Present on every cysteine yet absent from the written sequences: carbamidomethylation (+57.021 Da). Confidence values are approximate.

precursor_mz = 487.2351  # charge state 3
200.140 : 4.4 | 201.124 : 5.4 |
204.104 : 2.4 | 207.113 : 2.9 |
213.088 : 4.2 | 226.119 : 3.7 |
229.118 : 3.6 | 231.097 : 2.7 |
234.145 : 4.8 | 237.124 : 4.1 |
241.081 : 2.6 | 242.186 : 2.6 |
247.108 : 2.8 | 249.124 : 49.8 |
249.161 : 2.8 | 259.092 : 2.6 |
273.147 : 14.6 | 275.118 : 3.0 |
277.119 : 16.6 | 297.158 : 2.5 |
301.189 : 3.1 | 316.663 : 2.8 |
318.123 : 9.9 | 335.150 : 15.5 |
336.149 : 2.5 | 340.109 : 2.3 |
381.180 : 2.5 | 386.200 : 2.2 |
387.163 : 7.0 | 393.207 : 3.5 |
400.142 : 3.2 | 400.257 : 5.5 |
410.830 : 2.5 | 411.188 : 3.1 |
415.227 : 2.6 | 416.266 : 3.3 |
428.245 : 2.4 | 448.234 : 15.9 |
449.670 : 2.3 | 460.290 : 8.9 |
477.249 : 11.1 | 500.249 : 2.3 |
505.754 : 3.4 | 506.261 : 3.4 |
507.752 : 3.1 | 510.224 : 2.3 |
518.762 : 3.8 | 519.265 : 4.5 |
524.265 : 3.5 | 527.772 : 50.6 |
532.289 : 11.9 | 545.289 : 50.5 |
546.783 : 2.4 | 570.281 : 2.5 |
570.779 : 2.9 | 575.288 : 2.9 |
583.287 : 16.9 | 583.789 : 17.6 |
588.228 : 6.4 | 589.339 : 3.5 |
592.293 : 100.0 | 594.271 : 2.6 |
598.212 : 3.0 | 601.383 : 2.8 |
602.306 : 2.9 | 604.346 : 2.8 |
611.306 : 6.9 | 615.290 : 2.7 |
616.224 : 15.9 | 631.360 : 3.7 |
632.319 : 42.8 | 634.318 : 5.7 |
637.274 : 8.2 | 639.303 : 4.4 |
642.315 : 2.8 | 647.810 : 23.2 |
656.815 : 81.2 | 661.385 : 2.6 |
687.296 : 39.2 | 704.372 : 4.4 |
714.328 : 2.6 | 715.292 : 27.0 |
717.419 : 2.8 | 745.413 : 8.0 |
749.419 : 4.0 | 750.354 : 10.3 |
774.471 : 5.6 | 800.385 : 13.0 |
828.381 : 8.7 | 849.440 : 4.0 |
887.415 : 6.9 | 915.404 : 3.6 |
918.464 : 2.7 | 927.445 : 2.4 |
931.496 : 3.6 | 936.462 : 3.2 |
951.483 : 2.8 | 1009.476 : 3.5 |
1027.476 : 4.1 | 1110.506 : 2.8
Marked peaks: 201.124 (internal-IS); 249.124 (a2); 273.147 (y4++); 277.119 (b2); 316.663 (y5++); 318.123 (y2-NH3); 335.150 (y2); 448.234 (y3); 545.289 (y4); 583.287 (y10-H2O++); 583.789 (y10-H2O++ isotope); 588.228 (a5); 592.293 (y10++); 598.212 (b5-H2O); 615.290 (y5-NH3); 616.224 (b5); 632.319 (y5); 647.810 (y11-H2O++); 656.815 (y11++); 687.296 (a6); 715.292 (b6); 800.385 (a7); 828.381 (b7); 887.415 (a8); 915.404 (b8); 931.496 (y8)
First choice: FEETSVISPICR with a sodium ion in place of a proton (+21.982 Da) (unlocalised)
Est. probability: 90%
Measured neutral mass: 1458.683 Da

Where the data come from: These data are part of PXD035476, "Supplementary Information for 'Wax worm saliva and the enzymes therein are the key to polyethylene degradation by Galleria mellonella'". The biological material was derived from Galleria mellonella. Sample details: material: saliva; time: larva; medium: beeswax. The digest was prepared with trypsin. Acquisition was done on Q Exactive HF.